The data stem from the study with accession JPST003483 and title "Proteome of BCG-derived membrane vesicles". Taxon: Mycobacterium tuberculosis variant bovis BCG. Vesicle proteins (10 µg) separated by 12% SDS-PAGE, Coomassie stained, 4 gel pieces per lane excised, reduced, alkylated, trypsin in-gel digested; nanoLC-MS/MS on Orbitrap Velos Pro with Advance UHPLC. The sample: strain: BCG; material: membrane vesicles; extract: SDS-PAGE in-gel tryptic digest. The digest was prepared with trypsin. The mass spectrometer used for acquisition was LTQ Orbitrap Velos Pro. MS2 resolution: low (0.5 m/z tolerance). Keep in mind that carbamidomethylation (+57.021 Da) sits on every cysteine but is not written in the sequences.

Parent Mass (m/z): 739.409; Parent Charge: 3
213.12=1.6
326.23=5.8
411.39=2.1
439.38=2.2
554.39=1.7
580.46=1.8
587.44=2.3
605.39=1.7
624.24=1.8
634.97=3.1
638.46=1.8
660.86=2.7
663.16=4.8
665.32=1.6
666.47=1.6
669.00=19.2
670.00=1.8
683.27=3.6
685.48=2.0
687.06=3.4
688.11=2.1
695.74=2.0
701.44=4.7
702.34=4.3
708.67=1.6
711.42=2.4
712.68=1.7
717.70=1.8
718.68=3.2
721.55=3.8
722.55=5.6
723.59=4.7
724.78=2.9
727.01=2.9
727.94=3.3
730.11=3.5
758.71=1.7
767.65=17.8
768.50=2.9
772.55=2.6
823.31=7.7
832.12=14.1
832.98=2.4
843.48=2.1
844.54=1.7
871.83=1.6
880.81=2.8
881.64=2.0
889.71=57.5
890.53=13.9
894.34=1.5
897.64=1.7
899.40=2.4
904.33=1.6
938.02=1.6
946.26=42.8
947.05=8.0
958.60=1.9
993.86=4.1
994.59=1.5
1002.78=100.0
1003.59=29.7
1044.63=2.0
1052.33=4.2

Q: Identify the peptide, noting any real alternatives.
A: IVLLDEPVEHLDAANADLLR (prob. 0.90)

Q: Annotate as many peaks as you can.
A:
y_18(2+) 1002.78
y_16(2+) 889.71
y_17(2+) 946.26
y_18(3+) 669.00
y_14(2+) 767.65
y_15(2+) 832.12
b_3 326.23
y_6 701.44
y_19(2+) 1052.33
y_7 772.55
y_5 587.44
b_4 439.38
y_8 843.48

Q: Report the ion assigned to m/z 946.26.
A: m/z 946.26 is labelled y_17(2+), which refers to the last 17 residues (LDEPVEHLDAANADLLR), charge 2+.